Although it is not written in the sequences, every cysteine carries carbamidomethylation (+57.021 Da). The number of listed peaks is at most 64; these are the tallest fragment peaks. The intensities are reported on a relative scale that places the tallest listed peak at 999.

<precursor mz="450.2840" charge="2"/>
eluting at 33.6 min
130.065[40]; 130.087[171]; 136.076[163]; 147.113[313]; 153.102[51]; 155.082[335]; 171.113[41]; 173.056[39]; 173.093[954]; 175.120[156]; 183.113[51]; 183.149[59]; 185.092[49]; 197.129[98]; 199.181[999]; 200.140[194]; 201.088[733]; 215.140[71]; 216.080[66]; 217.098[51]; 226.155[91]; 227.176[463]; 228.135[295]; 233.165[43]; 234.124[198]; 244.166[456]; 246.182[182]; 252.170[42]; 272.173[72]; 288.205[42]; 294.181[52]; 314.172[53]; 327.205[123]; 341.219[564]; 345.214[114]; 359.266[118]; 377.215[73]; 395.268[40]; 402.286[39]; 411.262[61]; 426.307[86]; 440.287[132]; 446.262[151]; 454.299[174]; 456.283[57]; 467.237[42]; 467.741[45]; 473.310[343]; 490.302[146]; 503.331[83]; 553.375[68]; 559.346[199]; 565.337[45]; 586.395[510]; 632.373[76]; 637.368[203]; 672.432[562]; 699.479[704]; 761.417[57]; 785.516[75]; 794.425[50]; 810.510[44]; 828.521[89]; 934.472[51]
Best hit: AEILNLVK
Match probability: 99%
Modified residues: none | Formula: C41H74N10O12 | Theoretical neutral mass: 898.5488 Da | Intensity explained: 43% | Source protein: Collagen alpha-3(VI) chain (Col6a3, E9PWQ3) | Location: 896-903
Peak identities: y1-NH3 130.087, y1 147.113, a2 173.093, b2 201.088, y2 246.182, b3 314.172, int NLV 327.205, int ILN 341.219, y3 359.266, int LNLV 440.287, y4-NH3 456.283, y4 473.310, y5 586.395, y6 699.479, y7-H2O 810.510, y7 828.521
Another precursor seems to contribute: LLLITTPK, 2+, precursor 449.80. Ions: b2 227.176, y2 244.166, y3 345.214, y4 446.262, y5 559.346, y6 672.432, y7 785.516

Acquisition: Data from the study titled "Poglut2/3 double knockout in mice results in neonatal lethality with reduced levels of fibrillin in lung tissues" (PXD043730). In terms of species, the sample is from Mus musculus. Conditioned serum-free medium (acetone precipitated) or decellularized ECM (urea scraped); reduced with TCEP, alkylated with iodoacetamide, trypsin digested, C18 ZipTip desalted; nanoLC C18 90 min gradient, Q Exactive Plus, positive mode, top-10 HCD DDA. The protein sample was treated with trypsin for digestion. Fragment ions were generated by HCD.